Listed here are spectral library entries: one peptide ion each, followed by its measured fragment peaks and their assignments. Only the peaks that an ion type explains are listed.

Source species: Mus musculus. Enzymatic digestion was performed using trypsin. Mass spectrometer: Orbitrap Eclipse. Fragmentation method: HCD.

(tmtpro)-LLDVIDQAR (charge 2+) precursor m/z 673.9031
175.12 31 y1
374.21 100 y3
418.30 19 b1
646.41 41 b3
701.39 83 y6
745.48 15 b4
858.56 20 b5
929.51 21 y8
973.59 29 b6
How sure: secure, 99%

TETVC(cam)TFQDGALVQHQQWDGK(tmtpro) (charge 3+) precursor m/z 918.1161
110.07 9 immonium H
120.08 9 immonium F
173.13 24 TV-CO internal
201.12 12 TV internal
203.10 44 a2
213.09 14 b2-H2O
231.10 92 b2
234.09 11 C(cam)T-CO internal
244.08 12 C(cam)T-H2O internal
244.09 15 QD internal
262.09 18 C(cam)T internal
266.12 17 QH internal
314.13 100 b3-H2O
332.15 58 b3
357.18 10 DGAL internal
361.15 11 TVC(cam) internal
391.14 8 C(cam)TF-H2O internal
391.16 7 FQD internal
394.18 11 QHQ internal
409.15 8 C(cam)TF internal
413.20 26 b4-H2O
451.32 13 y1
508.34 87 y2
601.82 26 y7 2+
606.34 9 y3-NH3
623.37 52 y3
656.84 10 y8-H2O 2+
657.34 12 y8-NH3 2+
715.38 11 y9 2+
771.92 9 y10 2+
809.45 54 y4
835.95 27 y12 2+
893.46 8 y13 2+
893.97 13 y13 2+ 13C
920.48 16 y5-NH3
937.51 37 y5
948.98 14 y14-NH3 2+
1031.03 8 y15 2+
1047.55 9 y6-H2O
1048.54 20 y6-NH3
1065.56 27 y6
1202.62 37 y7
1312.67 7 y8-H2O
1313.66 17 y8-NH3
1330.68 19 y8
1429.75 11 y9
How sure: secure, 99%

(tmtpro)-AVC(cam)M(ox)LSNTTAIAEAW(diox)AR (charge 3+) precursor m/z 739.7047
175.12 13 y1
216.10 8 NT internal
246.16 8 y2
285.12 5 SNT-H2O internal
303.13 6 SNT internal
305.21 7 tag ion
376.25 34 b1
447.20 48 y3-NH3
447.32 5 a2
464.23 8 y3
475.32 73 b2
535.26 39 y4
607.36 7 a3
635.35 67 b3
664.31 38 y5
718.39 24 b4-CH4SO
735.34 100 y6
782.39 72 b4
831.47 14 b5-CH4SO
848.43 78 y7
867.48 10 a5
895.47 33 b5
918.50 8 b6-CH4SO
919.46 72 y8
982.50 20 b6
1020.51 58 y9
1032.55 7 b7-CH4SO
1096.54 9 b7
1121.56 27 y10
1217.59 6 y11-H2O
1218.58 9 y11-NH3
1235.60 32 y11
1304.62 8 y12-H2O
1305.61 9 y12-NH3
1322.64 29 y12
How sure: probable, 90%